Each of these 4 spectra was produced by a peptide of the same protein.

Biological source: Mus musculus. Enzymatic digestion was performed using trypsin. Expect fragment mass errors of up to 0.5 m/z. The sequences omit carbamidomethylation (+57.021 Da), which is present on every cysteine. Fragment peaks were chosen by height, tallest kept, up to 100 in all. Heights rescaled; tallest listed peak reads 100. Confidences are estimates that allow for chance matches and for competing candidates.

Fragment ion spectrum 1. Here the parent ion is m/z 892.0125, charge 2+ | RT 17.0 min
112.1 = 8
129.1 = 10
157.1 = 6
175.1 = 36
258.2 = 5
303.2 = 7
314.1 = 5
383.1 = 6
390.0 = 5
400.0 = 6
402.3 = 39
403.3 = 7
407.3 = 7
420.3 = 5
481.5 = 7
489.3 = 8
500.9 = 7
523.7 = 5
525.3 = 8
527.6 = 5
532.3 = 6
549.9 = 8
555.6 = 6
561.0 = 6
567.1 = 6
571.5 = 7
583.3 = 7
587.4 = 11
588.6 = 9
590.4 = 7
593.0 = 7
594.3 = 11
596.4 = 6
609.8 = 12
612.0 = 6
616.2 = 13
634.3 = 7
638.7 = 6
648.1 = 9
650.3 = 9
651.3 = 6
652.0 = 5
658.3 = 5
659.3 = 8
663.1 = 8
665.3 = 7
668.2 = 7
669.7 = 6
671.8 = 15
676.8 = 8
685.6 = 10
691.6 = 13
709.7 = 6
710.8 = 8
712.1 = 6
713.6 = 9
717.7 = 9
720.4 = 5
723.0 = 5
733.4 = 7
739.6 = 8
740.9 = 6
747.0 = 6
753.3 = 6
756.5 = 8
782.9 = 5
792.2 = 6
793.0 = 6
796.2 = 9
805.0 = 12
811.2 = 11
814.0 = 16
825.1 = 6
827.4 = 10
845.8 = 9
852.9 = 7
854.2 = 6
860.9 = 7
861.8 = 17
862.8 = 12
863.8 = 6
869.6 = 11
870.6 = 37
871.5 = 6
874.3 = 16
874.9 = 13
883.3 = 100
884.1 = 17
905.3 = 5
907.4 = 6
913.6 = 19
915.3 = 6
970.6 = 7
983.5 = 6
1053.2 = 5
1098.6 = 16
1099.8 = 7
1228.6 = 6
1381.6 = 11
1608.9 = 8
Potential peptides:
1. RPTSIKTEGKPADVKR: 99%
Peak assignments: 129.1 (a1) | 157.1 (y1-H2O) | 175.1 (y1) | 303.2 (y2) | 402.3 (y3) | 403.3 (y3 13C) | 549.9 (b10(2+)) | 555.6 (b5) | 571.5 (y5-NH3) | 671.8 (y12(2+)) | 685.6 (y6) | 691.6 (b13(2+)) | 756.5 (a7) | 805.0 (b15(2+) or y15-H2O(2+)) | 814.0 (y15(2+)) | 870.6 (y8) | 871.5 (y8 13C) | 883.3 (parent-H2O(2+)) | 913.6 (b8) | 970.6 (b9) | 1098.6 (b10) | 1099.8 (b10 13C) | 1381.6 (b13)

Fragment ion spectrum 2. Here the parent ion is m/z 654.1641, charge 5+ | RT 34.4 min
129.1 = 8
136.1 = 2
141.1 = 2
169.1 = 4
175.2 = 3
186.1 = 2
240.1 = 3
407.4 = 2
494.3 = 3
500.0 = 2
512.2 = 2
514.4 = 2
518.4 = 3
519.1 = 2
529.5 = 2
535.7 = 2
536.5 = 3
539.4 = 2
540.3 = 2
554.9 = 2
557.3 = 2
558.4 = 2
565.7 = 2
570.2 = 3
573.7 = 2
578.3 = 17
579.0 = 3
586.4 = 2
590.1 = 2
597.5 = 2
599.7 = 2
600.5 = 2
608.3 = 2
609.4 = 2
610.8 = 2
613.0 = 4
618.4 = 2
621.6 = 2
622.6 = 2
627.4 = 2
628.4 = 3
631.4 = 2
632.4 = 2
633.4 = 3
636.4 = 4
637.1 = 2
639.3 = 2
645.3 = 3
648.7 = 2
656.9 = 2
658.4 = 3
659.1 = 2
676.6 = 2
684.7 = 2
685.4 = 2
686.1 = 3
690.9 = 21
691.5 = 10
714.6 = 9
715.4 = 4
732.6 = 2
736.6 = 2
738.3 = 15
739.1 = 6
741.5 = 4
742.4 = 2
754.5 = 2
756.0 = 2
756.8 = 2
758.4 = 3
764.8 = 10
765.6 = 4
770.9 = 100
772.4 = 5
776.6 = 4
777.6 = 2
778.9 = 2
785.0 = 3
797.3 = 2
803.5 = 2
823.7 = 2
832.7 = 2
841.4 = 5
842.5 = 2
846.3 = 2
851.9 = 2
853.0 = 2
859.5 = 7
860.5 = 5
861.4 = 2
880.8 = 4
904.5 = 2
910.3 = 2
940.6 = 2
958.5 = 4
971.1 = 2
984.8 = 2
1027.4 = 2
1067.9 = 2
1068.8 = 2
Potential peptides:
1. KPMSLASGSVPAAPHKRPAAATATARPSTLPAR: 99%
Peak assignments: 175.2 (y1) | 628.4 (b6) | 656.9 (y13(2+)) | 690.9 (y20(3+)) | 714.6 (y21(3+)) | 738.3 (y22(3+)) | 741.5 (y7) | 742.4 (y7 13C) | 764.8 (y23-H2O(3+) or y23-NH3(3+)) | 770.9 (y23(3+)) | 772.4 (b8) | 776.6 (y16(2+)) | 841.4 (b9-H2O) | 859.5 (b9) | 860.5 (b9 13C) | 958.5 (b10)

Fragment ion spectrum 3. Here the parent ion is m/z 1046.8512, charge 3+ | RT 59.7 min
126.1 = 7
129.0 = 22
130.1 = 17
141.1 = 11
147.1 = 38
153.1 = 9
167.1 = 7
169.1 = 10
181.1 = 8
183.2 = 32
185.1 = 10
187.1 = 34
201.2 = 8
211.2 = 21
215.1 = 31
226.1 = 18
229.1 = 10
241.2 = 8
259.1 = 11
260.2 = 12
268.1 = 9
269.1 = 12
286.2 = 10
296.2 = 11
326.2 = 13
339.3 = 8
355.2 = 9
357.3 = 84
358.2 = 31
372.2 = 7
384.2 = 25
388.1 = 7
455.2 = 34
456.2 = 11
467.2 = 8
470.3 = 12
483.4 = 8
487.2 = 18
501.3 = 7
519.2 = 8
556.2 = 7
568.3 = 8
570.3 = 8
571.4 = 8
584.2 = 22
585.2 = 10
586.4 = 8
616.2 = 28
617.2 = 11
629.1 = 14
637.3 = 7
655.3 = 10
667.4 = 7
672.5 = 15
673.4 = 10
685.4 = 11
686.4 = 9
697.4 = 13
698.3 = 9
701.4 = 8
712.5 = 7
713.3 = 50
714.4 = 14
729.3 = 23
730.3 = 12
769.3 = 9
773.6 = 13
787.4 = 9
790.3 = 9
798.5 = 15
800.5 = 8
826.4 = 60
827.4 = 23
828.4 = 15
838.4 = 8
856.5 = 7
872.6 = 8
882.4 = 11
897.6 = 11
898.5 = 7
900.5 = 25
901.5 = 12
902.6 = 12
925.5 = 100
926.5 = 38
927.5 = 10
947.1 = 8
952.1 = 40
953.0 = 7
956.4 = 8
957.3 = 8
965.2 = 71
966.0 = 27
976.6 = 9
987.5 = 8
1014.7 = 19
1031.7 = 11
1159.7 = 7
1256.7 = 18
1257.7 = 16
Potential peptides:
1. DVAPPMEEEIVPGNDTTSPKETETTLPIK: 99%
Peak assignments: 129.0 (y1-H2O) | 147.1 (y1) | 187.1 (a2) | 215.1 (b2) | 260.2 (y2) | 268.1 (b3-H2O) | 286.2 (b3) | 339.3 (y3-H2O) | 357.3 (y3) | 470.3 (y4) | 629.1 (y11(2+)) | 672.5 (y6) | 773.6 (y14(2+)) | 800.5 (y22(3+)) | 952.1 (y26(3+)) | 965.2 (y18(2+)) | 1014.7 (y19(2+)) | 1031.7 (y9) | 1159.7 (y10) | 1256.7 (y11) | 1257.7 (y11 13C)

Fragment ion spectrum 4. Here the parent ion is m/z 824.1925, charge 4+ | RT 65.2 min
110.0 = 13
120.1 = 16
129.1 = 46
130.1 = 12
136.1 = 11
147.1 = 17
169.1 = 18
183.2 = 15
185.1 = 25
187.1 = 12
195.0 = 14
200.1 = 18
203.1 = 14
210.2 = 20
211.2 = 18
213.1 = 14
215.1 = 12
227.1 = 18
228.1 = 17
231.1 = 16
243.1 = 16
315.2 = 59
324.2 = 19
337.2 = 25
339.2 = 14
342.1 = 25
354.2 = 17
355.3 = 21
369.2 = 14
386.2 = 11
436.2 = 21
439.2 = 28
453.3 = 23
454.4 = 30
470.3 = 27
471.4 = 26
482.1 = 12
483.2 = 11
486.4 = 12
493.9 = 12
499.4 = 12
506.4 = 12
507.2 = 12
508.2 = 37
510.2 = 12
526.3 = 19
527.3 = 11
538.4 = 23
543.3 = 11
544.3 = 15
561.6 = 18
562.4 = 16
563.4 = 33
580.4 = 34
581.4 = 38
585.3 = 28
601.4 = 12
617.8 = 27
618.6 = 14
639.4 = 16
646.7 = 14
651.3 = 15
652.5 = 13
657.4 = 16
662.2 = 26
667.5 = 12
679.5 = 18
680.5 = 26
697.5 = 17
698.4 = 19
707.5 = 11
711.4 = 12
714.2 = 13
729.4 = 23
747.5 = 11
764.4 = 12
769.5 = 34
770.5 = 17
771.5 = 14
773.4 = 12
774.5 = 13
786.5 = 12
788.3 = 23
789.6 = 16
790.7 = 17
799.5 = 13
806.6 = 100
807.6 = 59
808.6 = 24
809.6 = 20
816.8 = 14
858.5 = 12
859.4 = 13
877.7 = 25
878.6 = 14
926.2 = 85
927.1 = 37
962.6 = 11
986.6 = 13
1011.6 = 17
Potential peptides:
1. ETETTLPIKMDLAPPEDVLLTKETELAPAK: 99%
Peak assignments: 129.1 (y1-H2O) | 147.1 (y1) | 203.1 (a2) | 213.1 (b2-H2O) | 231.1 (b2) | 315.2 (y3) | 342.1 (b3-H2O) | 386.2 (y4) | 499.4 (y5) | 729.4 (y7) | 858.5 (y8) | 877.7 (y16(2+)) | 926.2 (y17(2+)) | 986.6 (y9)

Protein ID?
Microtubule-associated protein 4 (Map4, P27546).

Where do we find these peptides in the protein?
DVAPPMEEEIVPGNDTTSPKETETTLPIK (328-356), ETETTLPIKMDLAPPEDVLLTKETELAPAK (348-377), KPMSLASGSVPAAPHKRPAAATATARPSTLPAR (710-742), RPTSIKTEGKPADVKR (806-821).

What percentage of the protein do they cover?
That is 99 of 1125 residues, so 9%.